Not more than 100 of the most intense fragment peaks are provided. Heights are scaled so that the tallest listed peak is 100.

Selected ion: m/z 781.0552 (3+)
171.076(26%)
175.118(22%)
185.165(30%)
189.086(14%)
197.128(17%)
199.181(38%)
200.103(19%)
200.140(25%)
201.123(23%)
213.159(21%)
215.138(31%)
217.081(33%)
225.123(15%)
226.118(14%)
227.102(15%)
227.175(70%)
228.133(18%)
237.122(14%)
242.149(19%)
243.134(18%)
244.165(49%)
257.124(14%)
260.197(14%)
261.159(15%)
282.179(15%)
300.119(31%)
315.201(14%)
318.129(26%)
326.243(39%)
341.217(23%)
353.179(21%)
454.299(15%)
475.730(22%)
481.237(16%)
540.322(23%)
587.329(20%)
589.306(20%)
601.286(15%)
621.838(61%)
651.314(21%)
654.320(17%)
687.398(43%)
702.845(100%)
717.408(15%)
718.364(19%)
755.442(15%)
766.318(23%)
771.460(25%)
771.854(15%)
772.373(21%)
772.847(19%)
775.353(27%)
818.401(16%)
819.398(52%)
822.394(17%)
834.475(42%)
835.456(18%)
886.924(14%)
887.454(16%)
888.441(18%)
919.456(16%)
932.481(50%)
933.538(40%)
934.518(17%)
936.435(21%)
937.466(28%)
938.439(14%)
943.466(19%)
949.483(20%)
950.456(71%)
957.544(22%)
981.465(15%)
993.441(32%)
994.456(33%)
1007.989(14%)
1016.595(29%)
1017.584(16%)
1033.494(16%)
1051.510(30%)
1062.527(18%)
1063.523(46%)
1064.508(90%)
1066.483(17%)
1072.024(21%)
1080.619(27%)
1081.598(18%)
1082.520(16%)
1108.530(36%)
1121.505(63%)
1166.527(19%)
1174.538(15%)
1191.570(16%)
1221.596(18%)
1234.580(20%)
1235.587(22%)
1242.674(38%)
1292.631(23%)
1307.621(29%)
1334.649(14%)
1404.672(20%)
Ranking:
#1 LFTQGYQVPPGATYTC(cam)IEAPK, 90%
Elemental formula: C107H161N25O32S
Matched intensity: 16%
Bonds covered: 8 of 20
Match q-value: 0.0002
Protein: Complex I-49kD (100114733, A0A7M6UFJ3)
Protein positions: 388-408
Protein's organism: Nasonia vitripennis
Precursor neutral mass: 2340.144 Da
Stretches of unproven order: L1-F2, T3-V8, P10-A12, T15-E18, P20-K21
Explained peaks:
244.165	y2
261.159	b2
315.201	y3
654.320	y12(2+)
702.845	y13(2+)
818.401	y7
919.456	b8-H2O
937.466	b8
981.465	y8
1064.508	y9-H2O
1082.520	y9
1307.621	y12
1404.672	y13

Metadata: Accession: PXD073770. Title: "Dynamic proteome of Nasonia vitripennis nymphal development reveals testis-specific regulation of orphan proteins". The sample was prepared from Nasonia vitripennis. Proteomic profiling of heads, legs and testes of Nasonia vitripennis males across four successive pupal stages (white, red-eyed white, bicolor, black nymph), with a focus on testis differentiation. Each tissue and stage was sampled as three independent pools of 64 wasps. The peptides come from proteins digested with trypsin. The peptides were measured on Q Exactive HF.